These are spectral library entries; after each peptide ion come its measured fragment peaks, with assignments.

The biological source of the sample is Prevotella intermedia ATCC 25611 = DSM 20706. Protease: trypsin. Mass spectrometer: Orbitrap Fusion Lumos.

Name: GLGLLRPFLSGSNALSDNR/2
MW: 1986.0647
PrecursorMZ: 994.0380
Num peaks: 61
108.272 2
112.086 3 imm. R-NH3
118.241 2
121.783 3
127.953 2
129.610 2
132.364 2
134.315 3
135.210 2
135.980 3
136.111 3
136.512 3
143.118 5 a2
145.717 3
157.108 4 y1-H2O
161.958 3
171.112 3 b2
175.118 17 y1
178.248 8
184.512 3
228.134 6 b3
232.650 3
255.108 4
272.135 14 y2-NH3
289.162 100 y2
313.224 10 a4
341.217 10 b4
348.076 3
375.006 3
423.271 5
454.306 3 b5
474.194 5 y4-NH3
491.220 7 y4
511.948 4
593.374 5 b6-NH3
597.619 4
610.404 24 b6
692.892 5
827.377 4
855.529 4
972.037 4
976.519 8
979.535 7
980.049 4
985.033 11 parent-H2O²⁺
985.532 35 parent-NH3²⁺
986.029 48 parent-NH3²⁺ M+1
996.042 21
1020.471 8 y10
1111.670 4 b11
1133.560 6 y11
1312.731 7 b13
1355.769 5
1360.648 8 y13-NH3
1377.673 46 y13
1496.854 8 b15
1516.750 7 y14-NH3
1517.735 6
1698.910 41 b17
1699.914 59 b17 M+1
1813.949 9
Certainty: very strong, 99%